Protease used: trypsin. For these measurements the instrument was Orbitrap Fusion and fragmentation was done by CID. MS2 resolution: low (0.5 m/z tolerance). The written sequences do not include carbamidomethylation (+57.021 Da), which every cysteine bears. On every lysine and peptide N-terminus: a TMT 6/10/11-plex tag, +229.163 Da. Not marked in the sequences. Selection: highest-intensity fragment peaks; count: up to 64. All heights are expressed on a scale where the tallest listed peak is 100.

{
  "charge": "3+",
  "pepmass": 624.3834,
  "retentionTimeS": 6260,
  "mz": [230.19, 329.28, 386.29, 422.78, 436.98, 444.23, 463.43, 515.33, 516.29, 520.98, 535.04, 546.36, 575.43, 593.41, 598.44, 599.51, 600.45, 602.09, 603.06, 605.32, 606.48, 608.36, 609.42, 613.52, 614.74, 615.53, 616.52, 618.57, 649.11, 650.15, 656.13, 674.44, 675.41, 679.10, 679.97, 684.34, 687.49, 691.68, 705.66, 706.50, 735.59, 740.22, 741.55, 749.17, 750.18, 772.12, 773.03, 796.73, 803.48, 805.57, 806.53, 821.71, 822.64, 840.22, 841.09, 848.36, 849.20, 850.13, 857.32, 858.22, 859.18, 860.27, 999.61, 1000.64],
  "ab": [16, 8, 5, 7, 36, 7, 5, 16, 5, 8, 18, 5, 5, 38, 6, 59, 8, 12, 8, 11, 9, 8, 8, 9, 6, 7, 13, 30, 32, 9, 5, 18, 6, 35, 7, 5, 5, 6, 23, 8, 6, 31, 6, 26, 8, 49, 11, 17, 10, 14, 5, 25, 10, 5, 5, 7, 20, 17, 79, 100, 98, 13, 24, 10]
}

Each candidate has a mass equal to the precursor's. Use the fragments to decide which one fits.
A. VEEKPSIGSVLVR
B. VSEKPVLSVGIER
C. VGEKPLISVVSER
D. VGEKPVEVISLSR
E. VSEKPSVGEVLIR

Selected: D, VGEKPVEVISLSR.

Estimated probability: 99%
Annotation:
329.28 b1
386.29 b2
436.98 b4^2+
444.23 y4-18
515.33 b3
516.29 b3 M+1
535.04 b6^2+
575.43 y5
599.51 b7^2+
618.57 parent-18^3+
649.11 b8^2+
674.44 y6
675.41 y6 M+1
679.10 y10^2+
705.66 b9^2+
740.22 b10-18^2+
749.17 b10^2+
772.12 y12^2+
796.73 b11-18^2+
803.48 y7
805.57 b11^2+
840.22 b12-18^2+
849.20 b12^2+
999.61 y9
1000.64 y9 M+1